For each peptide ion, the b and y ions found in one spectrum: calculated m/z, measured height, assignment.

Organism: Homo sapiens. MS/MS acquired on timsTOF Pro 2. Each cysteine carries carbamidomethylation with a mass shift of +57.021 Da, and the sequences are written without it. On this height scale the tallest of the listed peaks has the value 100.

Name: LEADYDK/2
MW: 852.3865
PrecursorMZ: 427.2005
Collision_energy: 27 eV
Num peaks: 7
243.134 26 b2
262.140 29 y2
314.171 40 b3
425.203 60 y3
540.230 46 y4
611.267 100 y5
740.310 35 y6

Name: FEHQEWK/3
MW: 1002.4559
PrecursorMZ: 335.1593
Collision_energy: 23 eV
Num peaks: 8
333.192 38 y2
364.180 100 y5^2
414.177 50 b3
428.701 58 y6^2
462.235 80 y3
590.293 28 y4
671.278 29 b5
727.352 54 y5

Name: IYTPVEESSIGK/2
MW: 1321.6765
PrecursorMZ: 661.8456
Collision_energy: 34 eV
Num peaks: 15
204.134 55 y2
277.155 58 b2
317.218 39 y3
378.202 100 b3
404.250 35 y4
491.282 61 y5
574.324 16 b5
620.325 54 y6
749.368 88 y7
832.409 7 b7
848.436 60 y8
919.441 18 b8
945.489 79 y9
1046.536 35 y10
1209.600 7 y11

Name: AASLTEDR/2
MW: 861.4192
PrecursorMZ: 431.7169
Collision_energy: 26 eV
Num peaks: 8
230.114 15 b3
290.146 17 y2
419.188 15 y3
444.245 15 b5
520.236 100 y4
633.320 23 y5
720.352 53 y6
791.389 7 y7

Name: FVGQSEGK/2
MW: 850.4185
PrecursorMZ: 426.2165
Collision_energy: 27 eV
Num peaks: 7
204.134 29 y2
247.144 21 b2
333.177 18 y3
420.209 39 y4
548.267 22 y5
605.289 100 y6
704.357 27 y7

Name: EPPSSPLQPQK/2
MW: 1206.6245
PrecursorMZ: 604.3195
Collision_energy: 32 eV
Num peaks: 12
227.103 17 b2
324.155 12 b3
372.224 76 y3
498.219 24 b5
500.283 24 y4
613.367 21 y5
708.356 11 b7
710.420 100 y6
797.452 36 y7
836.415 29 b8
884.484 25 y8
981.536 22 y9

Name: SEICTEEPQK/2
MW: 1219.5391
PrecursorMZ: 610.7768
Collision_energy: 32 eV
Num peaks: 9
217.082 100 b2
330.166 16 b3
372.224 73 y3
490.197 65 b4
501.267 44 y4
630.309 48 y5
731.357 74 y6
891.388 50 y7
1004.472 32 y8

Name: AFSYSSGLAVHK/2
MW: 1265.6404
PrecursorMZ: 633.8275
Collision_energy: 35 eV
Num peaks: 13
219.113 17 b2
284.172 59 y2
306.145 29 b3
383.240 39 y3
454.277 37 y4
556.240 18 b5
567.361 27 y5
624.383 28 y6
711.415 16 y7
798.447 100 y8
884.415 25 b9
961.510 21 y9
1048.542 7 y10

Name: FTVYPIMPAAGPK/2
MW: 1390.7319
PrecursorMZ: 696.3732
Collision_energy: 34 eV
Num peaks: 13
249.123 18 b2
301.187 5 y3
348.192 24 b3
372.224 11 y4
443.261 17 y5
511.255 10 b4
540.314 42 y6
671.354 13 y7
784.439 9 y8
852.432 10 b7
881.491 100 y9
1044.555 16 y10
1244.671 5 y12

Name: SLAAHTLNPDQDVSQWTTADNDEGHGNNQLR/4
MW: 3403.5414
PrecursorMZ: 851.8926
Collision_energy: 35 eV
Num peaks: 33
404.719 51 b8^2
453.246 32 b9^2
480.257 32 b5
510.759 36 b10^2
512.750 72 y9^2
574.788 33 b11^2
581.304 42 b6
627.284 39 y11^2
632.302 100 b12^2
644.347 8 y5
681.836 60 b13^2
684.798 55 y12^2
694.388 9 b7
701.369 31 y6
720.317 33 y13^2
725.352 29 b14^2
770.840 53 y14^2
789.381 29 b15^2
808.431 53 b8
821.364 42 y15^2
882.421 37 b16^2
914.404 40 y16^2
978.433 9 y17^2
1018.987 40 b19^2
1020.511 9 b10
1021.949 53 y18^2
1071.483 8 y19^2
1128.997 20 y20^2
1133.522 8 b21^2
1193.026 18 y21^2
1255.557 8 b23^2
1263.596 9 b12
1362.665 19 b13

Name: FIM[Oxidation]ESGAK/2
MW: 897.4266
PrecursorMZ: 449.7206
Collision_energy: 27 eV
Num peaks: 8
218.150 6 y2
261.160 17 b2
275.171 7 y3
362.203 24 y4
408.195 10 b3
491.246 23 y5
638.281 100 y6
751.365 12 y7